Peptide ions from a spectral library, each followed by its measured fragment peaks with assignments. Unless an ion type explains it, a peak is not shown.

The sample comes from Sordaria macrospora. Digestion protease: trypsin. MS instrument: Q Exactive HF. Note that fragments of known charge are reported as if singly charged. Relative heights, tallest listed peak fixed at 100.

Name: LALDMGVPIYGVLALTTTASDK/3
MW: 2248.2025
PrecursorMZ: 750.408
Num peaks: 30
157.13 18 a2+
183.15 28 internal-PI-CO
185.13 31 b2+
211.14 17 internal-PI
221.09 8 internal-YG
262.14 11 y2+
300.16 8 internal-ALD
320.16 7 internal-YGV
349.17 32 y3+
374.21 9 internal-PIY
413.24 10 b4+
420.21 22 y4+
521.26 27 y5+
530.30 23 internal-PIYGV
601.30 7 b6+
622.31 45 y6+
682.36 9 b7-H2O+
700.37 48 b7+
723.35 88 y7+
818.43 10 y8-H2O+
836.44 78 y8+
889.47 9 y9-H2O+
907.48 100 y9+
910.51 15 b9+
1020.56 54 y10+
1130.59 57 b11+
1176.65 22 y12+
1229.66 18 b12+
1339.71 15 y13+
1549.84 7 y15+
Reliability: confident

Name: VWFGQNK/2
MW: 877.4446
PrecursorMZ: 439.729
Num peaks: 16
72.08 100 immonium V
84.05 10 immonium Q-NH3
84.08 18 immonium K-NH3
101.07 15 immonium Q
120.08 35 immonium F
129.10 34 y1-H2O+
130.09 8 y1-NH3+
147.11 15 y1+
159.09 22 immonium W
258.16 46 a2+
261.16 25 y2+
286.16 25 b2+
446.24 27 y4+
593.31 71 y5+
762.36 19 y6-NH3+
779.38 12 y6+
Reliability: confident

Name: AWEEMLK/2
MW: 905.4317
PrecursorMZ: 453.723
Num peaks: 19
84.08 22 immonium K-NH3
86.10 100 immonium L/I
104.05 15 immonium M
129.10 34 y1-H2O+
130.09 24 y1-NH3+
147.11 47 y1+
159.09 27 immonium W
230.13 82 a2+
258.12 45 b2+
259.09 40 internal-EE
260.20 35 y2+
372.12 20 internal-EEM-H2O
390.13 35 internal-EEM
391.24 23 y3+
520.28 19 y4+
631.31 16 y5-H2O+
649.32 81 y5+
818.38 35 y6-NH3+
835.40 12 y6+
Reliability: confident